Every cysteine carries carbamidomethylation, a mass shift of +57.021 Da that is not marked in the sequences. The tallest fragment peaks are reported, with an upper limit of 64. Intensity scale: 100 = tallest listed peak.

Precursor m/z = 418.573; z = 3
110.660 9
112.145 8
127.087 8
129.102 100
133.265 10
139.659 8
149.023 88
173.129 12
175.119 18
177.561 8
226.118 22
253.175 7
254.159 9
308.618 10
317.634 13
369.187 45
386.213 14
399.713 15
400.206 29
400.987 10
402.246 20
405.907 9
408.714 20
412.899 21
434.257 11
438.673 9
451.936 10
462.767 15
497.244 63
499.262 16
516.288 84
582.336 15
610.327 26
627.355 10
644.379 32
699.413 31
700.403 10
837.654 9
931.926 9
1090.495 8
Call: RPDQLKNNLR, probability 0.99
Mods: none | Molecular formula: C52H92N20O16 | Calculated mass: 1252.7000 Da | Bond coverage: 7 of 9 | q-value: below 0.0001 | Protein match: Ion channel associated enzyme (BATR1942_20010, A0ABM5M4F4) | Neutral mass: 1252.697 Da
Annotated peaks:
m/z 516.288: y4
m/z 497.244: b4
m/z 369.187: b3
m/z 644.379: y5
m/z 610.327: b5
m/z 412.899: precursor-NH3³⁺
m/z 402.246: y3
m/z 175.119: y1
m/z 499.262: y4-NH3
m/z 582.336: a5
m/z 627.355: y5-NH3
m/z 254.159: b2

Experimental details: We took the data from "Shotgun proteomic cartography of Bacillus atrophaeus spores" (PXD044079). Taxonomy: Bacillus atrophaeus ATCC 9372. Sample details: strain: ATCC 9372; material: spores; extract: SDS-PAGE single band, trypsin digest. Digestion: trypsin. The experiment used Q Exactive HF as its mass spectrometer.